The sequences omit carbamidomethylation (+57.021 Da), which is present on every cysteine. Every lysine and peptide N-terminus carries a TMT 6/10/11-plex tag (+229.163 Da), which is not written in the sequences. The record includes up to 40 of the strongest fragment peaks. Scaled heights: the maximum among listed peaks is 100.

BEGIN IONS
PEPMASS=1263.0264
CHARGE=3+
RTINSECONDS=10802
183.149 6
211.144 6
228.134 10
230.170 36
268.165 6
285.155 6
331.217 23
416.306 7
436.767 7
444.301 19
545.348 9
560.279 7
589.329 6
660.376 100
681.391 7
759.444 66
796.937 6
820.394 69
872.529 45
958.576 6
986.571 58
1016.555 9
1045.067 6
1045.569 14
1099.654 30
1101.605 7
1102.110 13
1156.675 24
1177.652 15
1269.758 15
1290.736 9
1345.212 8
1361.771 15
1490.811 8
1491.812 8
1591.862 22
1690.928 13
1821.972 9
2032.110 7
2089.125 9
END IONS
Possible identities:
#1 TITDVINIGIGGSDLGPLMVTEALKPYSSGGPR, 99%
Chemical formula: C162[13C]8H282N40[15N]2O52S
Monoisotopic mass: 3786.0643 Da
Error: -1.8 ppm
Bond coverage: 22 of 32
From protein: Glucose-6-phosphate isomerase (GPI, P06744)
What each peak is: 560.279 [y6], 820.394 [y8], 1177.652 [y9], 589.329 [y9^2], 1290.736 [y10], 1361.771 [y11], 681.391 [y11^2], 1490.811 [y12], 1591.862 [y13], 1690.928 [y14], 1821.972 [y15], 2032.110 [y17], 1016.555 [y17^2], 2089.125 [y18], 1045.067 [y18^2], 1101.605 [y19^2], 331.217 [b1], 444.301 [b2], 545.348 [b3], 660.376 [b4], 759.444 [b5], 872.529 [b6], 986.571 [b7], 1099.654 [b8], 1156.675 [b9], 1269.758 [b10], 416.306 [a2], 958.576 [a7], 183.149 [int PL-CO], 211.144 [int PL], 228.134 [int IN], 268.165 [int LGP], 285.155 [int NIG], 230.170 [tag ion], 1045.569 [y18^2+i], 1102.110 [y19^2+i], 1491.812 [y12+i]

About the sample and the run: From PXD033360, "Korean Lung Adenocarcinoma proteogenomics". The biological source of the sample is Homo sapiens. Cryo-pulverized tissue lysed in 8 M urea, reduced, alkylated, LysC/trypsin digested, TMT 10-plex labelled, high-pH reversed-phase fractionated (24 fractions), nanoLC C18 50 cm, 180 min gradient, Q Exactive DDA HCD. Sample conditions: material: lung tissue; clinical group: never-smoker lung adenocarcinoma without EGFR or ALK alteration; extract: tryptic peptides, high-pH reversed-phase fraction, global proteome; fraction: 21. Digestion was done with trypsin. Mass spectrometer Q Exactive, fragmentation HCD.